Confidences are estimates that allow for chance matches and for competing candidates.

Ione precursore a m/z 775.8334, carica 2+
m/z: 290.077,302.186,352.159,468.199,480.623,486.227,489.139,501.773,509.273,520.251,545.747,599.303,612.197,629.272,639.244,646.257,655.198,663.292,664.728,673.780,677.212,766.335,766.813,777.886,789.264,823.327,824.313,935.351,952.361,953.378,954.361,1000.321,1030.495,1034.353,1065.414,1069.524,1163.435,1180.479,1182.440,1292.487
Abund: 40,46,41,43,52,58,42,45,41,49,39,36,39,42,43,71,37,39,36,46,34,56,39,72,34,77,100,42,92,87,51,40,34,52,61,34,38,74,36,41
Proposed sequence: ELQDLEC[+57.0215]C[+57.0215]NNQK
Posterior probability: 0.90
Mods: carbamidomethylation on C7 and carbamidomethylation on C8; Formula: C60H99N19O25S2; Calculated mass: 1549.6501 Da; Mass error: +1.4 ppm; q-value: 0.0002; Protein match: Cilia- and flagella-associated protein 57 (Cfap57, Q9D180); Precursor neutral mass: 1549.652 Da
Annotation:
m/z 663.29: y5+
m/z 823.33: y6+
m/z 952.36: y7+
m/z 1180.48: y9+
m/z 486.23: b4+
m/z 599.30: b5+
m/z 646.26: y5-NH3+
m/z 935.35: y7-NH3+
m/z 1163.44: y9-NH3+
m/z 766.81: p-H2O++

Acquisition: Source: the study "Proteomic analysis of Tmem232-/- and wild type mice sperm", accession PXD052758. Organism: Mus musculus. Conditions of this sample: material: sperm from caudal epididymis; time: 8 weeks old; multiplexed genotypes: Tmem232 knockout and wild type. enzyme=trypsin. Instrument | timsTOF Pro. These are deconvoluted peaks, so an ion of higher charge, the precursor included, can appear at its 1+ m/z.